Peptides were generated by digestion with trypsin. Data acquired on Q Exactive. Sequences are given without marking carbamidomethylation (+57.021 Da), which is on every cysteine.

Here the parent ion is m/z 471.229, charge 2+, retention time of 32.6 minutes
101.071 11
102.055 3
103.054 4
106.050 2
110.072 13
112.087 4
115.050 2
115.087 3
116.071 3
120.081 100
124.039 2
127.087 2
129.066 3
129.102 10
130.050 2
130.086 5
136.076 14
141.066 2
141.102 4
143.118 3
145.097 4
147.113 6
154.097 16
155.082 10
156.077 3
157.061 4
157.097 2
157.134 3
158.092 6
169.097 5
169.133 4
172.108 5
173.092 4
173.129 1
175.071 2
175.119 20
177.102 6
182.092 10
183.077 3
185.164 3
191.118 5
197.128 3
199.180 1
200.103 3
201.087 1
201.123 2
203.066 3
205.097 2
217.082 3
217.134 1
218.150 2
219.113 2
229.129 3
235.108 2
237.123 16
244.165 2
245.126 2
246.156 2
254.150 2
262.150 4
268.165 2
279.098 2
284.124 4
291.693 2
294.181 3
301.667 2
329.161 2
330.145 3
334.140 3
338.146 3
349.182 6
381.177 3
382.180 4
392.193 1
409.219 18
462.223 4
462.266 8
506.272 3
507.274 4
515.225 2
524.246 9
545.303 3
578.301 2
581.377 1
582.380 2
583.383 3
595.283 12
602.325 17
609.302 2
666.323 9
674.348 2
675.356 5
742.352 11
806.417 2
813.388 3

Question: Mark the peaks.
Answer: 175.119 (y1 +R), 246.156 (y2 +A), 409.219 (y3 +Y), 524.246 (y4 +D), 595.283 (y5 +A), 742.352 (y6 +F), 813.388 (y7 +A), 200.103 (b2 +QA), 158.092 (y1-NH3), 229.129 (y2-NH3), 392.193 (y3-NH3), 182.092 (b2-H2O), 183.077 (b2-NH3), 329.161 (b3-H2O), 330.145 (b3-NH3), 515.225 (b5-H2O), 101.071 (a1), 172.108 (a2), 462.223 (prec-H2O++), 191.118 (int(AF-CO)), 219.113 (int(AF)), 235.108 (int(YA)), 279.098 (int(DY)), 334.140 (int(FAD)), 112.087 (imm(R-NH3)), 120.081 (imm(F)), 136.076 (imm(Y))

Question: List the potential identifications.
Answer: {"QAFADYAR": 0.99}

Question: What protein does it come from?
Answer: TPR repeat (Synpcc7942_0561, Q31QS6), residues 93 to 100 (other genes whose proteins hold it: 1).

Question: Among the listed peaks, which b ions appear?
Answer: b2.

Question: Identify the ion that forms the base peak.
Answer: At m/z 120.081: imm(F), corresponding to the immonium ion of phenylalanine.

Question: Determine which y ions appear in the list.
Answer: y1, y2, y3, y4, y5, y6 and y7.